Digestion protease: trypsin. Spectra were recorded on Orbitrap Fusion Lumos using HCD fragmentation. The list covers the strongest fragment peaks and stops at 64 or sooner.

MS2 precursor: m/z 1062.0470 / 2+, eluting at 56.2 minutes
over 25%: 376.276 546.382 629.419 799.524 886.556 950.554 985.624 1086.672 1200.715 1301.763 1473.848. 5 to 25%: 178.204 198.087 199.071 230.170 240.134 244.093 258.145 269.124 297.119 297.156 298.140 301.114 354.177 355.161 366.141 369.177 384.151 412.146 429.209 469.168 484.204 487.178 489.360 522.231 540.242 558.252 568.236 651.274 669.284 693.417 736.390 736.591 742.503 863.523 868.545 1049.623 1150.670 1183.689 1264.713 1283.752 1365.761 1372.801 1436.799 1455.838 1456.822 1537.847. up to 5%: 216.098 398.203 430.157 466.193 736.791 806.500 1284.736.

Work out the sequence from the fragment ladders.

Precursor: m/z 1062.0470; charge: 2+; neutral mass: 2122.079 Da.

y ladder, starting at 19.018 for water plus a proton, read from the C-terminus:
y1 376.276: +357.258 = K(+229.16)
y2 489.360: +113.084 = L/I
y3 546.382: +57.022 = G
y4 693.417: +147.035 = M(+15.99)
y5 806.500: +113.083 = L/I
y6 863.523: +57.023 = G
y7 950.554: +87.031 = S
y8 1049.623: +99.069 = V
y9 1150.670: +101.047 = T
y10 1264.713: +114.043 = N
y11 1365.761: +101.048 = T
y12 1436.799: +71.038 = A
y13 1537.847: +101.048 = T
End of the y ladder to MH+: 585.24 = a stretch of undetermined residues

The b series is read from the N-terminus and starts from a proton (1.007):
b 244.093: +243.086 = a gap (could be D + Q, or E + N, or G + W, in either order)
b 430.157: +186.064 = a gap (could be W, or A + D, or E + G, in either order)
b 487.178: +57.021 = G

Across the two ladders, b 487.178 to the complement of y 1537.847: 99.07 = V

So far the sequence reads [243.086 Da][186.064 Da]GVTATNTVSGLM[+15.9949]GLK[+229.1629], with masses in place of the unread parts. Mass does not tell L from I, so L stands for either.

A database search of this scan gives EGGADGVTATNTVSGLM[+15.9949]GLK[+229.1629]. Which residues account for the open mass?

- EGG: calculated 243.086, observed 243.086
- AD: calculated 186.064, observed 186.064
Calculated mass 2122.078 Da; observed 2122.079 Da.

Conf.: almost certain, 99%
What each peak is: [(216.098, "a3+"), (230.170, "intact tag"), (240.134, "GVT-H2O internal"), (244.093, "b3+"), (258.145, "GVT internal"), (297.119, "b4-H2O+"), (301.114, "GGAD internal"), (376.276, "y1+"), (412.146, "b5-H2O+"), (430.157, "b5+"), (469.168, "b6-H2O+"), (487.178, "b6+"), (489.360, "y2+"), (546.382, "y3+"), (568.236, "b7-H2O+"), (629.419, "y4-CH4SO+"), (669.284, "b8-H2O+"), (693.417, "y4+"), (742.503, "y5-CH4SO+"), (799.524, "y6-CH4SO+"), (806.500, "y5+"), (863.523, "y6+"), (886.556, "y7-CH4SO+"), (950.554, "y7+"), (985.624, "y8-CH4SO+"), (1049.623, "y8+"), (1086.672, "y9-CH4SO+"), (1150.670, "y9+"), (1200.715, "y10-CH4SO+"), (1264.713, "y10+"), (1301.763, "y11-CH4SO+"), (1365.761, "y11+"), (1372.801, "y12-CH4SO+"), (1436.799, "y12+"), (1473.848, "y13-CH4SO+"), (1537.847, "y13+")]